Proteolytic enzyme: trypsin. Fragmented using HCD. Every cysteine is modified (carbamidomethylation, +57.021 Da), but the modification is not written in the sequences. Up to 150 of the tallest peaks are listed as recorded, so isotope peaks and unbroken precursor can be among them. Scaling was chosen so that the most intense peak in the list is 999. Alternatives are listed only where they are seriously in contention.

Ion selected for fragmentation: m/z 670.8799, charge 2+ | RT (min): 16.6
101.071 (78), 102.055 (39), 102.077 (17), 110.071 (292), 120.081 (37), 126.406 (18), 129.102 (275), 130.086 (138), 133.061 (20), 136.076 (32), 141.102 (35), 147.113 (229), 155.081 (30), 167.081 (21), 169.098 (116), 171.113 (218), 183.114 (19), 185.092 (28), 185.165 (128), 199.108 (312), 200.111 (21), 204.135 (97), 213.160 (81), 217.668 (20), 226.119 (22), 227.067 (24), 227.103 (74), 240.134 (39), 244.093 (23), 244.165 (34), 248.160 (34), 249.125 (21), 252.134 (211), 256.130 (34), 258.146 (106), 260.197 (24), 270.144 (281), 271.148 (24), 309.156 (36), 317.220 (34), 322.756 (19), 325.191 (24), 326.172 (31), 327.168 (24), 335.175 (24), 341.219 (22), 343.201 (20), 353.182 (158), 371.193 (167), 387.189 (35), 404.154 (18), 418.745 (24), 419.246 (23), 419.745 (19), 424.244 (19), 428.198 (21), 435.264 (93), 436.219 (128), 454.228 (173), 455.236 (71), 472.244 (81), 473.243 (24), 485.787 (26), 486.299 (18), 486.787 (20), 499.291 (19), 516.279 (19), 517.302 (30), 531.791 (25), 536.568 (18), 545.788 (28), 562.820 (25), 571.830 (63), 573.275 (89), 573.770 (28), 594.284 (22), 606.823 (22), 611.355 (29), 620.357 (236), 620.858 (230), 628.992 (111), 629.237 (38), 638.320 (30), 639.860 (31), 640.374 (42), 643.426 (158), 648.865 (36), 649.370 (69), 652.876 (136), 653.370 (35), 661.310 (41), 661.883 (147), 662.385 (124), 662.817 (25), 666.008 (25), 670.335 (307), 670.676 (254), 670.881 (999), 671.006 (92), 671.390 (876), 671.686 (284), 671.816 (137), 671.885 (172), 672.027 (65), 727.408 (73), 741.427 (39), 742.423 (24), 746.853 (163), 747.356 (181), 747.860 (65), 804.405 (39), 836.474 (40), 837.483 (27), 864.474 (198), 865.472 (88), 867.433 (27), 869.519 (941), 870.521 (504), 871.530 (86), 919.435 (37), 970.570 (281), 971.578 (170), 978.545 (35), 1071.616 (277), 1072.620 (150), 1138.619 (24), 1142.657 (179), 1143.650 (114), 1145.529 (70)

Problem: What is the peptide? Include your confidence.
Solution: TPATTPEARVLGK, very strong, 99%

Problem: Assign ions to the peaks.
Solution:
* 147.11 = y1
* 204.14 = y2
* 317.22 = y3
* 643.43 = y6
* 869.52 = y8
* 435.26 = y8++
* 970.57 = y9
* 485.79 = y9++
* 1071.62 = y10
* 1142.66 = y11
* 571.83 = y11++
* 620.36 = y12++
* 199.11 = b2
* 270.14 = b3
* 371.19 = b4
* 472.24 = b5
* 129.10 = y1-H2O
* 130.09 = y1-NH3
* 562.82 = y11-H2O++
* 611.36 = y12-H2O++
* 252.13 = b3-H2O
* 353.18 = b4-H2O
* 454.23 = b5-H2O
* 171.11 = a2
* 343.20 = a4
* 670.88 = prec++
* 141.10 = internal PA-CO
* 169.10 = internal PA
* 185.17 = internal VL-CO
* 213.16 = internal VL
* 227.10 = internal PE
* 102.06 = Imm-E
* 200.11 = b2 M+1
* 271.15 = b3 M+1
* 473.24 = b5 M+1
* 620.86 = y12++ M+1
* 870.52 = y8 M+1
* 871.53 = y8 M+2
* 971.58 = y9 M+1
* 1072.62 = y10 M+1

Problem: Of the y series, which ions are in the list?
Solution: y1, y2, y3, y6, y8, y9, y10, y11 and y12.

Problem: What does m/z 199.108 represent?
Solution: m/z 199.108: b2, the first 2 residues (TP), charge 1+.

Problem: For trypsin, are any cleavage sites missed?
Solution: Yes: after R9 (1 in all).